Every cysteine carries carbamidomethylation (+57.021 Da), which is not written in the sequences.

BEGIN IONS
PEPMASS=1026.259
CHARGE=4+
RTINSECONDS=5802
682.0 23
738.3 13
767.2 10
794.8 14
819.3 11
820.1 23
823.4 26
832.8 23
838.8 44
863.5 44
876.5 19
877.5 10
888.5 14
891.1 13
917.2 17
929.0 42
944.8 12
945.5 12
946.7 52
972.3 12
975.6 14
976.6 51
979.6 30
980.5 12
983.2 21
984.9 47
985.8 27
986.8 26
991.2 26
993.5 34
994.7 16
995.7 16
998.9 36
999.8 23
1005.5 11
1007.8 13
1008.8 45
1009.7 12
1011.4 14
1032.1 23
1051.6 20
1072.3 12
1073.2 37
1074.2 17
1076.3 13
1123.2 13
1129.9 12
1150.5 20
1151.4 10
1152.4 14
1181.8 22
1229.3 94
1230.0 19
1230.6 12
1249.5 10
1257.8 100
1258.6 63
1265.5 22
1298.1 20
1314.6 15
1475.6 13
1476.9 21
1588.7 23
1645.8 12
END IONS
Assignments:
ion	m/z
y12	1314.6
y16²⁺	863.5
y17²⁺ +M	929.0
y18²⁺ +T	979.6
y21²⁺ +TVS	1123.2
y23²⁺ +PD	1229.3
y24²⁺ +G	1257.8
y24³⁺	838.8
y27³⁺ +PLI	946.7
y28²⁺ +D	1476.9
y28³⁺	984.9
b8	888.5
b9 +Y	1051.6
b10 +V	1150.5
b11 +D	1265.5
b13 +PL	1475.6
b14 +I	1588.7
b15 +G	1645.8
y7-NH3 or b13²⁺	738.3
b10+i	1151.4
Ranking:
#1 NPAYLDTLYVDPLIGPDTVSTMPDQALDAFIDHGTVAR	very likely
PTMs: none
Formula: C183H281N45O60S
Cleavages seen: 12 of 37
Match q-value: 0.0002
Stretches of unproven order: N1-L8, P12-L13, P16-D17, T18-S20, P23-A26, L27-R38

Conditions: The peptides result from digestion with trypsin. Spectra were acquired by CID fragmentation. Fragment m/z values are accurate only to about 0.5.